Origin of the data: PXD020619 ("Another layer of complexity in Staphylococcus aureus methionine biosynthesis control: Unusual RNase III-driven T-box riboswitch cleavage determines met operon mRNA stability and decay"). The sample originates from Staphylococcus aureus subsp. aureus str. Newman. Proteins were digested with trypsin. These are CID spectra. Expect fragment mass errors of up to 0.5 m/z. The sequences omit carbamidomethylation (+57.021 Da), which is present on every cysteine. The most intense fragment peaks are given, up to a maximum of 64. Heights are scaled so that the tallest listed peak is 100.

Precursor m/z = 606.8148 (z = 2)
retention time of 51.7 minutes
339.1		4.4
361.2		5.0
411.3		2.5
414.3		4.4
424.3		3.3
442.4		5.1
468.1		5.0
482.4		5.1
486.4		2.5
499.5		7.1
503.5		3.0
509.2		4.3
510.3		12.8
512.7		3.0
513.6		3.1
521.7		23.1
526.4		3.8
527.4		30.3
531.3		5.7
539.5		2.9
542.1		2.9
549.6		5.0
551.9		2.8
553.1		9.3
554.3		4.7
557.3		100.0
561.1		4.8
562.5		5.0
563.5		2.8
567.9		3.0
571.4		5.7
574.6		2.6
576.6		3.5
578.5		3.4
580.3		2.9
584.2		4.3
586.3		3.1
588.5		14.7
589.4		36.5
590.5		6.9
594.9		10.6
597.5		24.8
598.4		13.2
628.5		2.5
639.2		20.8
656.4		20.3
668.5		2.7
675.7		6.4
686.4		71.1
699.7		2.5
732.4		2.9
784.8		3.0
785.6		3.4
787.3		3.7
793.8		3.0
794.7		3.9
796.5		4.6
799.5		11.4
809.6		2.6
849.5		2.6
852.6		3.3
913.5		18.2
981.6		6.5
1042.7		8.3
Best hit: AVENLEPVEGR
How sure: 99%
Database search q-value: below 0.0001
Organism: Staphylococcus aureus
Neutral mass: 1211.615 Da
Residues whose order the peaks leave open: A1-V2, P7-V8, G10-R11
Ion assignments: y3 (361.2) | b4 (414.3) | b5-NH3 (510.3) | y9 2+ (521.7) | b5 (527.4) | y5 (557.3) | b6 (656.4) | y6 (686.4) | y7 (799.5) | b8 (852.6) | y8 (913.5) | b9 (981.6) | y9 (1042.7)